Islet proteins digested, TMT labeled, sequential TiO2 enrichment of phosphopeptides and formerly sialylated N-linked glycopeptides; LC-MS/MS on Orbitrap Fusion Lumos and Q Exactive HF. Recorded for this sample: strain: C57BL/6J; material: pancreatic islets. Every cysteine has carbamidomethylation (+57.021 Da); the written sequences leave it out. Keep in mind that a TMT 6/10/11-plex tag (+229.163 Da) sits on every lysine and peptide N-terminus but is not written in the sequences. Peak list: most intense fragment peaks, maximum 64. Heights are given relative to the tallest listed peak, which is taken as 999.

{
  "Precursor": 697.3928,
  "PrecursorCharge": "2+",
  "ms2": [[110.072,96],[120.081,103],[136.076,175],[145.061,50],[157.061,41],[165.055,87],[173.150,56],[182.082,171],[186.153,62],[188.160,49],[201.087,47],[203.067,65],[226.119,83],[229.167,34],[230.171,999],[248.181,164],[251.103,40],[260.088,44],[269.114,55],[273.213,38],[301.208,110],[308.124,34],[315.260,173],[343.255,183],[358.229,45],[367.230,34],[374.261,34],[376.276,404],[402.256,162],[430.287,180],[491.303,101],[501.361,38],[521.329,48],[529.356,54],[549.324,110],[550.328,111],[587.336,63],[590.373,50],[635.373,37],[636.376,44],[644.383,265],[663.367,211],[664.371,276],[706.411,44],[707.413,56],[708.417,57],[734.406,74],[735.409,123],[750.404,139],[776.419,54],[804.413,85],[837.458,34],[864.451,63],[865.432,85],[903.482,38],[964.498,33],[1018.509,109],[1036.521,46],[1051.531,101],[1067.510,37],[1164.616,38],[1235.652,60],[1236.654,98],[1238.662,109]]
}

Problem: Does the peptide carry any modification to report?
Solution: Yes, this peptide carries deamidation on N7.

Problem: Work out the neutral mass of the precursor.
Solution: In daltons, 1392.771, from (m/z − 1.00728) × 2.

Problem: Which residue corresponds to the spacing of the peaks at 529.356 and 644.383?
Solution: They sit 115.027 apart, and that matches aspartate (D) (residue mass 115.027).

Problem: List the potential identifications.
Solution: LSVDCVN(+0.98)K
Match confidence: 99%

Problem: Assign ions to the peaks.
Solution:
mz,ion
376.276,y1
491.303,y2
590.373,y3
750.404,y4
865.432,y5
964.498,y6
1051.531,y7
343.255,b1
430.287,b2
529.356,b3
644.383,b4
804.413,b5
903.482,b6
1018.509,b7
315.260,a1
501.361,a3
776.419,a5
230.171,whole tag